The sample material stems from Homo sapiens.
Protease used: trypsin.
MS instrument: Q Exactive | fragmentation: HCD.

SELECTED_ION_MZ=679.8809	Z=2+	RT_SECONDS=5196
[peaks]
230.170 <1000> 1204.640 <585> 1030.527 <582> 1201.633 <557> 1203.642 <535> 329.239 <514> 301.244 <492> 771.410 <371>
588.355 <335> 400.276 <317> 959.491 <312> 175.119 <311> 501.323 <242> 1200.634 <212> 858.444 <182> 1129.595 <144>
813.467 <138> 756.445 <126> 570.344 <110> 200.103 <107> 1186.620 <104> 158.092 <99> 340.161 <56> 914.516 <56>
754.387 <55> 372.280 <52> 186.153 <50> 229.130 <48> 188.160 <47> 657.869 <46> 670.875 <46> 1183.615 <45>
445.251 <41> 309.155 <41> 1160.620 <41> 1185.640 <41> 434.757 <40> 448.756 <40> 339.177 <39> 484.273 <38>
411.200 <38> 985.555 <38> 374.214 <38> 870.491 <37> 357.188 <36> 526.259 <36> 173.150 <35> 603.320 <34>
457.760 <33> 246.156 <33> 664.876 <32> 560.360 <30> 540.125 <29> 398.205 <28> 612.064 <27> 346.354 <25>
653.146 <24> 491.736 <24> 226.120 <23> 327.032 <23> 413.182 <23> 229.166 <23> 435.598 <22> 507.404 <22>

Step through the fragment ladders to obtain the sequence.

The precursor sits at m/z 679.8809 with charge 2+, so the neutral mass is 1357.747 Da.

y series read C-terminus first; origin at water plus a proton (19.018):
y1 175.119: +156.101 = R
y2 246.156: +71.037 = A
y3 374.214: +128.058 = Q
y4 445.251: +71.037 = A
y6 603.320: +158.069 = a gap, perhaps A + S, or G + T
y8 771.410: +168.090 = a gap, perhaps A + P
y9 858.444: +87.034 = S
y10 959.491: +101.047 = T
y11 1030.527: +71.036 = A
From the final y ion to the whole peptide (MH+): 328.23 = V with the terminal +229.16

b ions, from the N-terminus, starting at a proton (1.007):
b1 329.239: +328.232 = V with the terminal +229.16
b2 400.276: +71.037 = A
b3 501.323: +101.047 = T
b4 588.355: +87.032 = S
b6 756.445: +168.090 = a gap, perhaps A + P
b7 813.467: +57.022 = G
b8 914.516: +101.049 = T
b9 985.555: +71.039 = A
Taking water and the last b ion from MH+ leaves 355.19 = an unassigned stretch

What the steps support is [+229.1629]-VATS<168.090>GTAQAR; they leave the rest open.

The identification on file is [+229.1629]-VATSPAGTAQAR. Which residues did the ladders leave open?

- PA: calculated 168.090, observed 168.090
Its calculated mass is 1357.752 Da, and the precursor gives 1357.747.

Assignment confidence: very strong, 99%
Assignments:
y1: 175.119
y2: 246.156
y3: 374.214
y4: 445.251
y6: 603.320
y8: 771.410
y9: 858.444
y10: 959.491
y11: 1030.527
b1: 329.239
b2: 400.276
b3: 501.323
b4: 588.355
b6: 756.445
b7: 813.467
b8: 914.516
b9: 985.555
y1-NH3: 158.092
y2-NH3: 229.130
y3-NH3: 357.188
y8-NH3: 754.387
b4-H2O: 570.344
a1: 301.244
a2: 372.280
a4: 560.360
precursor-H2O++: 670.875
internal AQ: 200.103
internal PAG: 226.120
internal PAGTA: 398.205
internal PAGTAQ: 526.259
whole tag: 230.170